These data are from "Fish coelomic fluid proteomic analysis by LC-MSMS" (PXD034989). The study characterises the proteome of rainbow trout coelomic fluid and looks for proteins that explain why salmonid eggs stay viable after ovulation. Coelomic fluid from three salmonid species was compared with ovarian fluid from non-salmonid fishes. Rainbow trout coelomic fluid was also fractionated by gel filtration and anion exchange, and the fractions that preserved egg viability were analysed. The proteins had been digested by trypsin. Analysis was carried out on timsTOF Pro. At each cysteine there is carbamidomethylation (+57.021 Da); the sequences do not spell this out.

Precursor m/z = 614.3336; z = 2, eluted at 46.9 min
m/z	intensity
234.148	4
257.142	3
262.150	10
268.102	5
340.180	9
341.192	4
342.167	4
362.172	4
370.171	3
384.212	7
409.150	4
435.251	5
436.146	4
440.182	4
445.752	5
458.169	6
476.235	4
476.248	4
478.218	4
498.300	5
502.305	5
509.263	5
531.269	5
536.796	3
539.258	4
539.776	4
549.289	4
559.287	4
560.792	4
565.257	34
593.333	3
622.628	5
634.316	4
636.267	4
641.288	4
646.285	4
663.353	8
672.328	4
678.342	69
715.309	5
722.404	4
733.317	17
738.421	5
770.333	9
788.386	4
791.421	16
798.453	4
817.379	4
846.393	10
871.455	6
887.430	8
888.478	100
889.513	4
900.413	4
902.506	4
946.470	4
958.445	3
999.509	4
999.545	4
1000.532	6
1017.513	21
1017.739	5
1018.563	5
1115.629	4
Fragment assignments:
mz,ion
262.15,y2+ +SR
478.22,y4+ +TD
565.26,y5+ +S
678.34,y6+ +I
791.42,y7+ +I
888.48,y8+ +P
1017.51,y9+ +E
509.26,y9++
340.18,b3+ +LPE
871.46,y8-NH3+
999.51,y9-H2O+
Candidate: LPEPIISTDSR
Assignment confidence: high
Alternative assignments: IPEPILSTDSR (very low)
Modified residues: none; Elemental formula: C53H90N14O19; Calculated monoisotopic mass: 1226.6507 Da; Matched intensity: 52%; Backbone bonds with an ion: 7 of 10; Observed mass: 1226.653 Da